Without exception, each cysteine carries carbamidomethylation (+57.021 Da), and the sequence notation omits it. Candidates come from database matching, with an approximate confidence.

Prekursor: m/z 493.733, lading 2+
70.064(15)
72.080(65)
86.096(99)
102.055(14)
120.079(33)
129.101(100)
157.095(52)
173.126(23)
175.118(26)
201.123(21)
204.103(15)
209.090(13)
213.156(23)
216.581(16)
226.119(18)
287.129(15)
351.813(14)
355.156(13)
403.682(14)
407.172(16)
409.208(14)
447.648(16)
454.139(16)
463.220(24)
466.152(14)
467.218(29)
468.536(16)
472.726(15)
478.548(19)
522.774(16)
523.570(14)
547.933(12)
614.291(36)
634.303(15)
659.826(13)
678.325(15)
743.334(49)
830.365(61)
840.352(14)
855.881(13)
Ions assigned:
imm. L/I	86.096
imm. E	102.055
imm. F	120.079
a1	129.101
b1	157.095
y1	175.118
b2-H2O	226.119
y2-NH3	287.129
b3-H2O	355.156
y6-NH3²⁺	407.172
y3	467.218
y4	614.291
y5	743.334
y6	830.365
Peptide call: [Carbamyl]-LSEFYER [0.90]
Calculated mass: 985.4505 Da; Intensity explained: 55%; Backbone bonds with an ion: 5 of 6; Order taken from the database: Y5-E6

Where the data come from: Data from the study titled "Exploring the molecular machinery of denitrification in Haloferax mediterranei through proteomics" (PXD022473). The sample material stems from Haloferax mediterranei ATCC 33500. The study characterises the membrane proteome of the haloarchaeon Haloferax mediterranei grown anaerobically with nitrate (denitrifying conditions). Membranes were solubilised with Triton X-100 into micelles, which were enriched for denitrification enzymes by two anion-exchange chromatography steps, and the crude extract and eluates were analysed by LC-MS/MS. Recorded for this sample: strain: R-4 (ATCC 33500); material: membrane fraction (detergent micelles); genotype: wild type; treatment: anaerobic with 50 mM nitrate (denitrifying); time: 6 days anaerobic incubation; medium: 20% salt water with 0.5% yeast extract; extract: Triton X-100 solubilised membrane proteins; method: reversed-phase peptide LC, positive ESI QTOF, Auto MS/MS. Digestion was done with trypsin. Ions fragmented via CID.